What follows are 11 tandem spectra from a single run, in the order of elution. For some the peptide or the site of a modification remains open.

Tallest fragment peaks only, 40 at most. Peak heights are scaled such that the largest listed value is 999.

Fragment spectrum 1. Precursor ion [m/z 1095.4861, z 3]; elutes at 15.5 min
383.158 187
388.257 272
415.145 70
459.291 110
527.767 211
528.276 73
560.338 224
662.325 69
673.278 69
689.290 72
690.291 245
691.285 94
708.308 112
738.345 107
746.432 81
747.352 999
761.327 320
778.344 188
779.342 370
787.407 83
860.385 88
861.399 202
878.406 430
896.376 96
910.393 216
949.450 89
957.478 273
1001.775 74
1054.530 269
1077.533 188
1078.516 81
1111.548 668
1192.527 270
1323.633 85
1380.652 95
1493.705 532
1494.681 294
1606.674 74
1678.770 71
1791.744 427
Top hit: GPAGP[Oxidation]P[Oxidation]GGPGDKGDP[Oxidation]GEDGQP[Oxidation]GPDGPP[Oxidation]GPAGTTGQR
Reliability: outside chance, 10%
Next best: GPAGP[Oxidation]PGGP[Oxidation]GDKGDP[Oxidation]GEDGQP[Oxidation]GPDGPP[Oxidation]GPAGTTGQR (outside chance, 10%); GP[Oxidation]AGPP[Oxidation]GGPGDKGDP[Oxidation]GEDGQP[Oxidation]GPDGPP[Oxidation]GPAGTTGQR (outside chance, 10%); GP[Oxidation]AGPPGGP[Oxidation]GDKGDP[Oxidation]GEDGQP[Oxidation]GPDGPP[Oxidation]GPAGTTGQR (outside chance, 10%)
Measured neutral mass: 3283.436 Da
Annotated peaks (first sequence): 383.158: internal-P[Oxidation]GPD | 415.145: internal-DP[Oxidation]GE | 527.767: y11^2+ | 662.325: y14^2+ | 738.345: y16-H2O^2+ | 747.352: y16^2+ | 787.407: y8 | 896.376: b20^2+ | 957.478: y10 | 1054.530: y11 | 1111.548: y12 | 1192.527: b14 | 1323.633: y14 | 1380.652: y15 | 1493.705: y16 | 1606.674: b18 | 1678.770: y18 | 1791.744: b20

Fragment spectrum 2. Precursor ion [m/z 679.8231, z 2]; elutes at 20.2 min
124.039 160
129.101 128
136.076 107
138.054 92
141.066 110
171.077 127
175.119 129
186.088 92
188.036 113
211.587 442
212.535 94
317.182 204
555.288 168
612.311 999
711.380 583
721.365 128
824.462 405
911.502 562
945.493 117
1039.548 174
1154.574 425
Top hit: GM[Oxidation]DGASIVGP[Oxidation]P[Oxidation]GPR
Reliability: outside chance, 35%
Next best: GM[Oxidation]DGASIVGPP[Oxidation]GP[Oxidation]R (outside chance, 35%)
Measured neutral mass: 1357.632 Da
Annotated peaks (first sequence): 141.066: b2-CH4SO | 171.077: internal-GP[Oxidation] | 175.119: y1 | 555.288: y5 | 612.311: y6 | 711.380: y7 | 824.462: y8 | 911.502: y9 | 1039.548: y11 | 1154.574: y12

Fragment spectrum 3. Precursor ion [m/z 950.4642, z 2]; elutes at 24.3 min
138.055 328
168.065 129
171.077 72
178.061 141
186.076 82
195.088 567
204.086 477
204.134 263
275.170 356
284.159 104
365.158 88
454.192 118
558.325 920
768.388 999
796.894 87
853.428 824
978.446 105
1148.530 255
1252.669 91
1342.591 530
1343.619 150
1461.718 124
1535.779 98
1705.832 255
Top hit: GHP[Oxidation]GP[Oxidation]P[Oxidation]GPP[Oxidation]GEQGLP[Oxidation]GLAGK
Reliability: outside chance, 30%
Next best: GHP[Oxidation]GPP[Oxidation]GP[Oxidation]P[Oxidation]GEQGLP[Oxidation]GLAGK (outside chance, 5%)
Measured neutral mass: 1898.914 Da
Annotated peaks (first sequence): 171.077: internal-P[Oxidation]G | 195.088: b2 | 204.134: y2 | 275.170: y3 | 284.159: internal-GLP[Oxidation] | 365.158: b4 | 454.192: internal-P[Oxidation]GP[Oxidation]P[Oxidation]G | 558.325: y6 | 768.388: y16^2+ | 796.894: y17^2+ | 853.428: y18^2+ | 1252.669: y13 | 1342.591: b14 | 1535.779: y16 | 1705.832: y18

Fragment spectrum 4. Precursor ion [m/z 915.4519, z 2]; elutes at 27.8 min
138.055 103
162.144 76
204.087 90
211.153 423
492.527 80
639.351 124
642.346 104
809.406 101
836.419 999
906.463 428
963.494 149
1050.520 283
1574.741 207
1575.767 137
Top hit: TGPP[Oxidation]GPSGISGPP[Oxidation]GPP[Oxidation]GPAGK
Reliability: outside chance, 30%
Measured neutral mass: 1828.889 Da
Annotated peaks: 639.351: y7 | 809.406: y9 | 836.419: y19^2+ | 906.463: y10 | 963.494: y11 | 1050.520: y12

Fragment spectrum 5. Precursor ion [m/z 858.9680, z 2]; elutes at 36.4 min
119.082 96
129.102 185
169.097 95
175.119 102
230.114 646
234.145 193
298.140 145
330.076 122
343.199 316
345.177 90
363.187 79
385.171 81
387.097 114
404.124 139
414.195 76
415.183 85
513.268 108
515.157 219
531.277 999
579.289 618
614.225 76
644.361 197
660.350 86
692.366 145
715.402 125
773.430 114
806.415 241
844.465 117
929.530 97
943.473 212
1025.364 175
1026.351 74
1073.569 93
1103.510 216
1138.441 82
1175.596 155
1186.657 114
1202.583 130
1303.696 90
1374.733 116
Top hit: TQLAKN[Deamidated]ETLALPAESK picked at isotope +2
Reliability: probable, 85%
Next best: TQLAKNETLALPAESK picked at isotope +3 (outside chance, 5%)
Mods: deamidation on N6
Theoretical neutral mass: 1713.9149 Da
Share of listed intensity explained: 46%
Species: Homo sapiens
Measured neutral mass: 1715.921 Da (M+2 peak)
Order not shown by the fragments: T1-Q2, A4-E7, T8-L9, P12-A13, S15-K16
Annotated peaks (first sequence): 129.102: y1-H2O | 230.114: b2 | 234.145: y2 | 298.140: internal-PAE | 343.199: b3 | 345.177: y3-H2O | 363.187: y3 | 385.171: internal-PAES | 513.268: y5-H2O | 531.277: y5 | 644.361: y6 | 715.402: y7 | 929.530: y9

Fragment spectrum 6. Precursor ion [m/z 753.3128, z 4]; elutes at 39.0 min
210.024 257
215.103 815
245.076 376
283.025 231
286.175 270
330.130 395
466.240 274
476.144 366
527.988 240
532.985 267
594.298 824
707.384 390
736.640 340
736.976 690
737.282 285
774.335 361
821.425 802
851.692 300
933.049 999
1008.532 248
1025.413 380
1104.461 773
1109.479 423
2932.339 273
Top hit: DVDEC[Carbamidomethyl]ALGTHN[Deamidated]C[Carbamidomethyl]SEAETC[Carbamidomethyl]HNIQGSFR picked at isotope +2
Reliability: uncertain, 40%
Next best: DVDEC[Carbamidomethyl]ALGTHNC[Carbamidomethyl]SEAETC[Carbamidomethyl]HNIQGSFR picked at isotope +3 (outside chance, 15%)
Measured neutral mass: 3009.222 Da (M+2 peak)
Annotated peaks (first sequence): 215.103: b2 | 330.130: b3 | 466.240: y4 | 476.144: internal-DEC[Carbamidomethyl]A | 594.298: y5 | 707.384: y6 | 821.425: y7

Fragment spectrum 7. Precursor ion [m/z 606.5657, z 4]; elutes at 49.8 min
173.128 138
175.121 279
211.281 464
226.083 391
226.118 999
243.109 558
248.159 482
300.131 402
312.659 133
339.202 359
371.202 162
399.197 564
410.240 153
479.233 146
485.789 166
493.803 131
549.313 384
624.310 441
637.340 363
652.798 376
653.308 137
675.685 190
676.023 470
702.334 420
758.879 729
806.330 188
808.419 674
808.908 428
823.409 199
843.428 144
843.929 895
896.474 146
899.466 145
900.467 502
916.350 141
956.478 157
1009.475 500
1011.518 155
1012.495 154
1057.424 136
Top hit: NQGVPQIAVLVTHRDSEDN[Deamidated]VTK picked at isotope +2
Reliability: favoured, 75%
Measured neutral mass: 2422.234 Da (M+2 peak)
Annotated peaks: 226.083: b2-NH3 | 243.109: b2 | 248.159: y2 | 300.131: b3 | 339.202: internal-PQI | 371.202: a4 | 399.197: b4 | 410.240: internal-PQIA | 624.310: b6 | 808.419: b8 | 899.466: y16^2+

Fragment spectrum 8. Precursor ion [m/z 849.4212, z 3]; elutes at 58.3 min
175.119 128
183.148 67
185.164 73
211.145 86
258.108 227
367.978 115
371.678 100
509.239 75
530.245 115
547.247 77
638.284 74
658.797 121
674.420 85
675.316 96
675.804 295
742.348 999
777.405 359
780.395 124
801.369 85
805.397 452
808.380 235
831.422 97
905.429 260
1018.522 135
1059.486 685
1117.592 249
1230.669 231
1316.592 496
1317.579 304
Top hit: IVPLP[Oxidation]GPP[Oxidation]GAEGLP[Oxidation]GSP[Oxidation]GFP[Oxidation]GPQGDR
Reliability: outside chance, 30%
Measured neutral mass: 2545.242 Da
Annotated peaks: 175.119: y1 | 183.148: internal-PL-CO | 185.164: a2 | 211.145: internal-PL | 258.108: internal-GAE | 371.678: y7^2+ | 509.239: internal-P[Oxidation]GPP[Oxidation]GA | 530.245: y10^2+ | 658.797: y13^2+ | 742.348: y7 | 808.380: y16^2+ | 1059.486: y10 | 1117.592: b12 | 1230.669: b13 | 1316.592: y13

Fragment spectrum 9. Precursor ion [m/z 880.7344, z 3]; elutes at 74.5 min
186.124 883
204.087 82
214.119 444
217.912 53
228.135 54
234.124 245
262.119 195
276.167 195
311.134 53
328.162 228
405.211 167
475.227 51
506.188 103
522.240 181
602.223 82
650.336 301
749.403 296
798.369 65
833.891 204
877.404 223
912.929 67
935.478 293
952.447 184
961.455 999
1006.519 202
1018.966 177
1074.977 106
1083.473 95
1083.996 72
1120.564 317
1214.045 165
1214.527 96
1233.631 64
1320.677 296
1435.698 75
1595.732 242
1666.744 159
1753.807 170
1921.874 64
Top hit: NVNFEDPASAC[Carbamidomethyl]DSINAWVKN[Deamidated]ETR picked at isotope +2
Reliability: uncertain, 45%
Next best: NVNFEDPASAC[Carbamidomethyl]DSIN[Deamidated]AWVKNETR picked at isotope +2 (outside chance, 10%)
Measured neutral mass: 2639.181 Da (M+2 peak)
Annotated peaks (first sequence): 186.124: a2 | 214.119: b2 | 276.167: y2 | 311.134: b3-NH3 | 328.162: b3 | 405.211: y3 | 475.227: b4 | 506.188: internal-NFED | 602.223: internal-PASAC[Carbamidomethyl]D

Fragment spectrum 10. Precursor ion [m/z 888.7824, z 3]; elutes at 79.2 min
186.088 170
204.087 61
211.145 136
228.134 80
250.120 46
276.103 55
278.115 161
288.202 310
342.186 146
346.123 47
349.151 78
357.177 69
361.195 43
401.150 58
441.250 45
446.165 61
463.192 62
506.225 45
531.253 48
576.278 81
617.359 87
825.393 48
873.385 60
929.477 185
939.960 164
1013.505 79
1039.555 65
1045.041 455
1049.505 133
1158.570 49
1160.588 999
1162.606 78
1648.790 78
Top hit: ANYNLPIMVTDSGKPPMTN[Deamidated]ITDLR picked at isotope +2
Reliability: probable, 85%
Mods: deamidation on N19
Theoretical neutral mass: 2661.3142 Da
Share of listed intensity explained: 25%
Species: Homo sapiens
Measured neutral mass: 2663.325 Da (M+2 peak)
Order not shown by the fragments: A1-N2, P6-K14, P15-N19, I20-D22, L23-R24
Annotated peaks: 186.088: b2 | 288.202: y2 | 342.186: internal-PIM | 349.151: b3 | 441.250: internal-PIMV | 446.165: b4-NH3 | 463.192: b4 | 576.278: b5 | 617.359: y5 | 1158.570: y10

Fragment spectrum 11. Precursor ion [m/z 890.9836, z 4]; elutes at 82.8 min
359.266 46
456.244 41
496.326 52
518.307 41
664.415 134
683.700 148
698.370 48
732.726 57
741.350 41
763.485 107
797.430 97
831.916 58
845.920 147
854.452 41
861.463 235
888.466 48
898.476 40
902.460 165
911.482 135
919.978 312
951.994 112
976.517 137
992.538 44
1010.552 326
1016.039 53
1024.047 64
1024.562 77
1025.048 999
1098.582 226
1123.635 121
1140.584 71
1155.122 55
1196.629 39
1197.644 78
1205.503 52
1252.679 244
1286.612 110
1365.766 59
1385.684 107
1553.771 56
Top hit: LLGVGEEVGGVLELFPIN[Deamidated]GSSVVEREDVPAHLVK picked at isotope +2
Reliability: probable, 90%
Mods: deamidation on N18
Theoretical neutral mass: 3557.8981 Da
Share of listed intensity explained: 36%
Species: Homo sapiens
Measured neutral mass: 3559.905 Da (M+2 peak)
Order not shown by the fragments: L1-E7, P16-N18, G19-D27, P29-A30, L32-K34
Annotated peaks: 359.266: y3 | 496.326: y4 | 518.307: internal-PAHLV | 664.415: y6 | 698.370: b7 | 763.485: y7 | 797.430: b8 | 854.452: b9 | 861.463: y16^2+ | 911.482: b10 | 992.538: b11-H2O | 1010.552: b11 | 1024.047: y19^2+ | 1123.635: b12 | 1252.679: b13 | 1365.766: b14

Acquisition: The sample was prepared from Homo sapiens. Sample details: material: aortic valve leaflet; extract: 4 M guanidine hydrochloride extract (core matrisome), deglycosylated. Peptides were generated by digestion with trypsin. Tandem mass spectra were obtained on Q Exactive HF by means of HCD fragmentation.